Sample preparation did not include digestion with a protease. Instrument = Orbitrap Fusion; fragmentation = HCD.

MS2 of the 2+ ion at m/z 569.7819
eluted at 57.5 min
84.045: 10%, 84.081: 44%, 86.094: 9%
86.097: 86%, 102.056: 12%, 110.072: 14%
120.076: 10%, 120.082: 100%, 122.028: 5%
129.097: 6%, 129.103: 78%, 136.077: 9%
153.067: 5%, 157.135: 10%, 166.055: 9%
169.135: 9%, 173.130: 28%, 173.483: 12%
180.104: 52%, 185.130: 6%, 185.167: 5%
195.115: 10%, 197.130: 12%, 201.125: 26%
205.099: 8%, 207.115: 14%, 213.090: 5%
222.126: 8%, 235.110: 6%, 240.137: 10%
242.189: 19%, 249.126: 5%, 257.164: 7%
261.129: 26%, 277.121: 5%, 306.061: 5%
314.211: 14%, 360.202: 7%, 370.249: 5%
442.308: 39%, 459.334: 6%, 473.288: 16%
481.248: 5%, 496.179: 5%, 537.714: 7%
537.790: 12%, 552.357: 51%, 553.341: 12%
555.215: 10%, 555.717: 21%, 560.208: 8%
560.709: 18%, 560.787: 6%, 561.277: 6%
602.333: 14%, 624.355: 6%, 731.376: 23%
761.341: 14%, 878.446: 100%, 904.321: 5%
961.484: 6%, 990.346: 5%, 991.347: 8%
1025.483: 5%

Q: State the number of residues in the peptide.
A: Residue count: 9.

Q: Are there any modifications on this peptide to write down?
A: Yes, it is modified: oxidation on M2.

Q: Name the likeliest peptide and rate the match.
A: LM[+15.9949]FEELRNA
Posterior probability: 99%
Alternatives: none in contention

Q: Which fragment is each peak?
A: 84.045 is imm(E-H2O), 86.097 is imm(L/I), 102.056 is imm(E), 120.082 is imm(F), 197.130 is b2-CH4SO, 261.129 is b2, 360.202 is y3, 473.288 is y4, 537.790 is p-CH4SO^2, 560.787 is p-H2O^2, 561.277 is p-NH3^2, 602.333 is y5, 731.376 is y6, 878.446 is y7, 961.484 is y8-CH4SO, 1025.483 is y8

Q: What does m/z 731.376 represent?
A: That peak, m/z 731.376, is y6: the last 6 residues (EELRNA), charge 1+.

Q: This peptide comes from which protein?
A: RNA-splicing ligase RtcB homolog (RTCB, Q9Y3I0), residues 45 to 53.

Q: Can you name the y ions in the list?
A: y3, y4, y5, y6, y7 and y8.

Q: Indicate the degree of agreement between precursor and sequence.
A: Calc. m/z 569.7817, error +0.4 ppm.